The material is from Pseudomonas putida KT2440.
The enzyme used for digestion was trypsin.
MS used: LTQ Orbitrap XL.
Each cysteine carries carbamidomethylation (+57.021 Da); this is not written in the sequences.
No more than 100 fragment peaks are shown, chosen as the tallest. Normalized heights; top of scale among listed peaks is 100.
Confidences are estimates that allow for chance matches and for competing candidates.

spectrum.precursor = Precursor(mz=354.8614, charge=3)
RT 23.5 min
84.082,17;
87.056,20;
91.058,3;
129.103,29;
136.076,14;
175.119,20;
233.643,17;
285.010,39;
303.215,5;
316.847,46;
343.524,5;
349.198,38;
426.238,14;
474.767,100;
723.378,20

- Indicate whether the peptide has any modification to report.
  No modification to report.

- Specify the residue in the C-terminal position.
  R, arginine.

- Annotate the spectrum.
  [(84.082, "immonium K-NH3"), (87.056, "a1"), (136.076, "immonium Y"), (175.119, "y1"), (233.643, "y3 2+"), (303.215, "y2"), (316.847, "y7 3+"), (426.238, "y6 2+"), (474.767, "y7 2+"), (723.378, "y5")]

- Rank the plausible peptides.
  1) NPKQEYKR | 99%